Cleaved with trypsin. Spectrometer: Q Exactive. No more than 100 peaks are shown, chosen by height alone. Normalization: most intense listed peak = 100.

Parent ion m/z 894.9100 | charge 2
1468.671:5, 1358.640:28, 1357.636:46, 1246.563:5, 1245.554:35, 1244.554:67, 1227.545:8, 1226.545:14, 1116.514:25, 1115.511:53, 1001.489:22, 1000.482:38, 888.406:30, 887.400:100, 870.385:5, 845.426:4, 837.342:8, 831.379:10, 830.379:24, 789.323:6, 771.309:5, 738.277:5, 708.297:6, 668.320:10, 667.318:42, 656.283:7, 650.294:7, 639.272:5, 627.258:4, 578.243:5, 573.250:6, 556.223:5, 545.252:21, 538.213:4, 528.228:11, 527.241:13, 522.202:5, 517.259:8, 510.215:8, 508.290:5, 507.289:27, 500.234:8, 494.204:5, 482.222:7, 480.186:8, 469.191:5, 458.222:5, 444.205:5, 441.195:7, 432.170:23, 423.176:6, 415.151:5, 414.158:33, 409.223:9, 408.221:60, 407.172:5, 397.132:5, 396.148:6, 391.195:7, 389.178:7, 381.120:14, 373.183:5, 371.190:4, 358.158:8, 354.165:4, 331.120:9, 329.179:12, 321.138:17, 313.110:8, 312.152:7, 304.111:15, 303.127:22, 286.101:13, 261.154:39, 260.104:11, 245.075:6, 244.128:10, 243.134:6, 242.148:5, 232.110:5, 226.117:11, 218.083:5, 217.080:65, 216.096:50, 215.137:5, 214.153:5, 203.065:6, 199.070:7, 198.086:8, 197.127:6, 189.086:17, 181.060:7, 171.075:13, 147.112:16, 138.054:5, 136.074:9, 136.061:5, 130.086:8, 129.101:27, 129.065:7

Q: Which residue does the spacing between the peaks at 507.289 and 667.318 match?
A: A difference of 160.029 is observed; it matches cysteine (C) with carbamidomethylation, residue mass 160.031.

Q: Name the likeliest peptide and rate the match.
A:
- TDSQLEDLGYC(+57.02)VFNK 0.99

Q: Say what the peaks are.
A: 887.40 = y7; 1244.55 = y10; 217.08 = b2; 408.22 = y3; 1115.51 = y9; 216.10 = int(SQ); 1357.64 = y11; 667.32 = y5; 261.15 = y2; 1000.48 = y8; 1245.55 = y10 13C; 414.16 = b4-H2O; 888.41 = y7 13C; 1358.64 = y11 13C; 507.29 = y4; 129.10 = y1-H2O; 1116.51 = y9 13C; 830.38 = y6; 432.17 = b4; 1001.49 = y8 13C; 545.25 = b5; 189.09 = a2; 147.11 = y1; 304.11 = b3; 381.12 = int(GYC(+57.02)); 1226.55 = y10-H2O; 286.10 = b3-H2O; 527.24 = b5-H2O; 329.18 = int(SQL); 260.10 = int(C(+57.02)V); 528.23 = b5-NH3; 668.32 = y5 13C; 244.13 = y2-NH3; 831.38 = y6 13C; 136.07 = immonium Y; 331.12 = int(DSQ); 409.22 = y3 13C; 358.16 = int(LED); 480.19 = int(GYC(+57.02)V); 313.11 = int(DSQ-H2O); 1227.55 = y10-H2O 13C; 517.26 = a5; 198.09 = int(SQ-H2O); 130.09 = y1-NH3; 391.20 = y3-NH3; 656.28 = b6-H2O; 650.29 = y5-NH3; 199.07 = b2-H2O; 789.32 = b7; 243.13 = int(LE); 245.08 = int(ED); 203.07 = int(DS); 771.31 = b7-H2O; 232.11 = int(C(+57.02)V-CO); 242.15 = int(QL); 508.29 = y4 13C; 444.21 = y7 2+; 215.14 = int(LE-CO); 494.20 = int(LGYC(+57.02)); 1468.67 = y12-NH3; 214.15 = int(QL-CO); 1246.56 = y10 13C2; 407.17 = int(C(+57.02)VF); 458.22 = int(SQLE); 218.08 = b2 13C; 371.19 = int(QLE)